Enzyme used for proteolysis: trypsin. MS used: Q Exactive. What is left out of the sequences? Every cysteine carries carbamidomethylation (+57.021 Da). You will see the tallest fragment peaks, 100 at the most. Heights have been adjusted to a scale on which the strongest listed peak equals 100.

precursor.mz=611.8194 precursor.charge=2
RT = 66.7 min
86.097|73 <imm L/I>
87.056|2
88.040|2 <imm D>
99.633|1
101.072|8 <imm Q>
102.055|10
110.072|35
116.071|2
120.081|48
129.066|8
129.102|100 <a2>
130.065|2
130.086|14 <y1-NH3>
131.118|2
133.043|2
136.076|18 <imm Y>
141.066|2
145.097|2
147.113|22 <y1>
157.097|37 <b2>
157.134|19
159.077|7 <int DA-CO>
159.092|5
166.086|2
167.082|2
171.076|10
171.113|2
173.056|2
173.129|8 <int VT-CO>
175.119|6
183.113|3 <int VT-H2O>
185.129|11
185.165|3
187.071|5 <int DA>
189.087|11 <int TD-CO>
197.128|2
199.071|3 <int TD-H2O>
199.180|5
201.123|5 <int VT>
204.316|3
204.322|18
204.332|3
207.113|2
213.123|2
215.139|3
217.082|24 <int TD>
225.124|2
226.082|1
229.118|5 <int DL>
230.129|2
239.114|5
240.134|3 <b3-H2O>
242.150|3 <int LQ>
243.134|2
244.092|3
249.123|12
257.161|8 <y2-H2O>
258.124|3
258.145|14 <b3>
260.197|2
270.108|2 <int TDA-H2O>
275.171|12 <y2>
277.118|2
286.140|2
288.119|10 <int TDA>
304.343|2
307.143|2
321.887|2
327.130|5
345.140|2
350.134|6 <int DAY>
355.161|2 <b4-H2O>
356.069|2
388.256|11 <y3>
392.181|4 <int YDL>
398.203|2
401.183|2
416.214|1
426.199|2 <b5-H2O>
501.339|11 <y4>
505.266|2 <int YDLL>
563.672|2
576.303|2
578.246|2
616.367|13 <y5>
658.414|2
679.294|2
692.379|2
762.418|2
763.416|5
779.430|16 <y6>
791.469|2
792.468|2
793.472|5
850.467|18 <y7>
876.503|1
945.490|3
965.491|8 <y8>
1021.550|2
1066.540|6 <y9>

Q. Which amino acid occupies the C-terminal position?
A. K (lysine).

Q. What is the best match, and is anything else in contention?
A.
1) GVTDAYDLLQK (confidence 99%)

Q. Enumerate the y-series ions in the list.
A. y1, y2, y3, y4, y5, y6, y7, y8 and y9.

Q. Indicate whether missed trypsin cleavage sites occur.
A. Zero missed sites.

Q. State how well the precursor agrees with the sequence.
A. That is an error of +0.1 ppm, since the calculated m/z is 611.8193.

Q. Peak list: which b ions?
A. b2 and b3.